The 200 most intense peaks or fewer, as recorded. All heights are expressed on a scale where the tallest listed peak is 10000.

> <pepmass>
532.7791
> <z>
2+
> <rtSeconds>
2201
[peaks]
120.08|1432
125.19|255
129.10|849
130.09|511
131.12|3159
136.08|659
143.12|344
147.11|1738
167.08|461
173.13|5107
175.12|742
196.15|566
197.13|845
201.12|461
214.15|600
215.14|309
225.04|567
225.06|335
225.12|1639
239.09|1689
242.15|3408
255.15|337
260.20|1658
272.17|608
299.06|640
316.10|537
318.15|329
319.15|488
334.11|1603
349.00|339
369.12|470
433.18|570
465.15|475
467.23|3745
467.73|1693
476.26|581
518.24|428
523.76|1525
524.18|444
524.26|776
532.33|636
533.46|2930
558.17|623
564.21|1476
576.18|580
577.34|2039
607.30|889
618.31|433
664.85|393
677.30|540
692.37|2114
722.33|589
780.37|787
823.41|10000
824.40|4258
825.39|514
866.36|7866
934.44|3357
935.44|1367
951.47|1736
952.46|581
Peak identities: 147.11 y1; 260.20 y2; 577.34 y5; 692.37 y6; 823.41 y7; 951.47 y8; 242.15 b2; 129.10 y1-H2O; 130.09 y1-NH3; 934.44 y8-NH3; 467.23 y8-H2O++; 225.12 b2-NH3; 214.15 a2; 316.10 MDS-H2O internal; 334.11 MDS internal; 433.18 DSMV internal; 465.15 MDSM internal; 467.73 y8-H2O++ iso1; 824.40 y7 iso1; 935.44 y8-NH3 iso1
Rank 1: IQMDSMVIK - near certain
Modified residues: none
Share of listed intensity explained: 51%
Protein match: Pikachurin (EGFLAM, Q63HQ2)
Species: Homo sapiens
Observed mass: 1063.544 Da
Order not fixed by the main ion series: S5-V7

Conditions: The sample was obtained from Homo sapiens. The protease here was trypsin. Precursor fragmentation: HCD.